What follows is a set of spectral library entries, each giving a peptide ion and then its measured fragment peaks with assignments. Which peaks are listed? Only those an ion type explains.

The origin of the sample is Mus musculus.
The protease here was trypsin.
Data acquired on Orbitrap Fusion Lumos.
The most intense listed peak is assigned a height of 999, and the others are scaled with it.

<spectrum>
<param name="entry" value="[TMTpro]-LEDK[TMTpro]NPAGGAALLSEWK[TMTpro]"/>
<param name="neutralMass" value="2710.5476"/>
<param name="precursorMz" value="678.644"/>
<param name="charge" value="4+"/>
<mzs>159.091 305.214 418.297 451.319 620.371 637.398 662.368 766.440 853.472 966.556 1094.667 1190.697 1208.711 1305.763 1348.807 1376.800 1433.820 1473.818 1490.843 1533.884 1561.879 1632.916 1746.000</mzs>
<intensities>109 60 58 403 65 325 55 56 192 47 142 173 999 88 45 182 116 59 331 107 457 611 142</intensities>
<label>"Imm-W" "cleaved tag" "b1" "y1" "y2-NH3" "y2" "b3" "y3" "y4" "y5" "b4" "b5-H2O" "b5" "b6" "a7" "b7" "b8" "b9-NH3" "b9" "a10" "b10" "b11" "b12"</label>
</spectrum>
How sure: confident, 99%

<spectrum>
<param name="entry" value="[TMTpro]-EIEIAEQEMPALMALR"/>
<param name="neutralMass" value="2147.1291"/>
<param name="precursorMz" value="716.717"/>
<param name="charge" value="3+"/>
<mzs>169.097 175.118 201.086 240.097 258.108 282.180 305.213 434.256 490.279 547.339 603.363 648.388 674.401 676.382 771.453 789.466 860.503 902.493 989.545 1031.534 1142.569 1159.595 1288.636</mzs>
<intensities>82 211 109 132 111 116 127 203 76 202 113 84 91 999 919 423 270 257 168 202 69 83 58</intensities>
<label>"int(PA)" "y1" "int(AE)" "int(EQ-H2O)" "int(EQ)" "int(PAL)" "cleaved tag" "b1" "y4" "b2" "y5" "a3" "y6" "b3" "y7" "b4" "b5" "y8" "b6" "y9" "y10-NH3" "y10" "y11"</label>
</spectrum>
How sure: confident, 99%